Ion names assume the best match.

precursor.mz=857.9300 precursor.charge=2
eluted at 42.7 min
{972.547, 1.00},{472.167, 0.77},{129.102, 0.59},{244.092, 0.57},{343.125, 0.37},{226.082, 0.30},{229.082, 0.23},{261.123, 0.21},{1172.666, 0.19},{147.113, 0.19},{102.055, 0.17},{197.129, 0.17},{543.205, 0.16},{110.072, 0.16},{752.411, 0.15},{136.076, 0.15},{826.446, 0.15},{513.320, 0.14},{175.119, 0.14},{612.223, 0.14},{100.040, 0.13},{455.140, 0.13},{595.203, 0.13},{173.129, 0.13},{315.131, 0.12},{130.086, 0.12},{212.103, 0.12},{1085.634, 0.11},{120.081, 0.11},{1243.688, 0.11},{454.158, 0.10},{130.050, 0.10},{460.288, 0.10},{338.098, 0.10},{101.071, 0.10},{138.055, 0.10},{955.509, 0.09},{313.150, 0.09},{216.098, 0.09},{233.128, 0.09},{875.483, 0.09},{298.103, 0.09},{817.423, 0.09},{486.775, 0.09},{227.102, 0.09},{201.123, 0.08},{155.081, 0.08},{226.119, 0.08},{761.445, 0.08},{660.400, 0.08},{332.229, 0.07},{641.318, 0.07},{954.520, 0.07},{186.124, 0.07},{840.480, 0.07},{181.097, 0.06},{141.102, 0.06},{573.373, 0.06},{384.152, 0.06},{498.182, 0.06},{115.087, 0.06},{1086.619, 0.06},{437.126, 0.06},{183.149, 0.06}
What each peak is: y1 = 147.113; y3 = 332.229; y4 = 460.288; y5 = 573.373; y6 = 660.400; y7 = 761.445; y8 = 875.483; y9 = 972.547; y9++ = 486.775; y10 = 1085.634; y11 = 1172.666; y12 = 1243.688; b1 = 100.040; b2 = 229.082; b3 = 343.125; b4 = 472.167; b5 = 543.205; y1-H2O = 129.102; y1-NH3 = 130.086; y9-NH3 = 955.509; b4-H2O = 454.158; b4-NH3 = 455.140; b6-H2O = 612.223; a3 = 315.131; internal SL-CO = 173.129; internal GK = 186.124; internal SL = 201.123; internal PN = 212.103; internal NT = 216.098; internal EN-H2O = 226.082; internal EN = 244.092; internal PNT = 313.150; Imm-Q = 101.071; Imm-E = 102.055
Likeliest peptide: [+42.0106]-GENEASLPNTSLQGKK
ID confidence: strong, 90%
Chemical formula: C71H119N21O28
Theoretical neutral mass: 1713.8533 Da
Matched intensity: 69%
Bonds covered: 14 of 15
Organism: Homo sapiens
Residues the ladder does not order: G14-K15

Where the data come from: Sample species: Homo sapiens. Conditions of this sample: strain: ZR-75-1; material: cultured breast cancer cells; health: breast carcinoma cell line; method: label-free LC-MS/MS, Q Exactive. For digestion, trypsin was used. Ions fragmented via HCD.